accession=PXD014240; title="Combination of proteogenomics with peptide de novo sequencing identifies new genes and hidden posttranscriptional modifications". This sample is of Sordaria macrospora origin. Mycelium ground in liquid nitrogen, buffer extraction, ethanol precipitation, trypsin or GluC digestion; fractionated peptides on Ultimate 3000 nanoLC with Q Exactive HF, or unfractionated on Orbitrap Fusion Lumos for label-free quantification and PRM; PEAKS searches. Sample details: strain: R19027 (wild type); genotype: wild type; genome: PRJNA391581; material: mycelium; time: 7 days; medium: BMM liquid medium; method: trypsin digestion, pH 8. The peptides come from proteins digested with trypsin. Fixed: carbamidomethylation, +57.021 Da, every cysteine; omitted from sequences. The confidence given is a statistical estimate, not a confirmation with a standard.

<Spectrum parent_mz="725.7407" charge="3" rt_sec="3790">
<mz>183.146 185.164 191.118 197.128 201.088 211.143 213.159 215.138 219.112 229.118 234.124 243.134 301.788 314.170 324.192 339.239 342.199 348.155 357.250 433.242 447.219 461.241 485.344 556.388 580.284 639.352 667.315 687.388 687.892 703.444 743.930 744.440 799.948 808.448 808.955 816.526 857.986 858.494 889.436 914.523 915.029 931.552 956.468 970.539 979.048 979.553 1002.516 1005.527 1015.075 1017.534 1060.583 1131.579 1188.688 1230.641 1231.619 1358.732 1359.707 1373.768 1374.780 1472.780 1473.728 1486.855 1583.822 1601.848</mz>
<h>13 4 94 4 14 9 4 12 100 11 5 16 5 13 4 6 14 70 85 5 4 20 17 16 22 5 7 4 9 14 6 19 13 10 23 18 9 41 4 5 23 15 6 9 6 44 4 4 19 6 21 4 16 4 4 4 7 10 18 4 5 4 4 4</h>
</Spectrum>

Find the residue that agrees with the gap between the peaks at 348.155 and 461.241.
They sit 113.086 apart, and that matches leucine or isoleucine (L/I) (residue mass 113.084).

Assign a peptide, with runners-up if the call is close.
FAELVELGQKEDLFAKPIK (confident)

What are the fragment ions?
- 219.112: b2
- 191.118: a2
- 357.250: y3
- 348.155: b3
- 1060.583: y9
- 461.241: b4
- 816.526: y7
- 485.344: y4
- 556.388: y5
- 243.134: internal-EL
- 1188.688: y10
- 931.552: y8
- 703.444: y6
- 201.088: internal-AE
- 342.199: internal-ELV
- 183.146: internal-PI-CO
- 799.948: y14-NH3++
- 314.170: internal-AEL
- 215.138: internal-EL-CO
- 229.118: internal-VE
- 808.448: y14++
- 1373.768: y12
- 857.986: y15++
- 970.539: y17-NH3++
- 211.143: internal-PI
- 979.048: y17++
- 339.239: y3-H2O
- 743.930: y13++
- 914.523: y16++
- 433.242: a4
- 213.159: internal-LV
- 1472.780: b13
- 324.192: internal-ELV-H2O
- 1486.855: y13
- 447.219: internal-DLFA
- 687.388: y12++
- 185.164: internal-LV-CO

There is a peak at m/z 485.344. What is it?
m/z 485.344 represents y4, namely the last 4 residues (KPIK), charge 1+.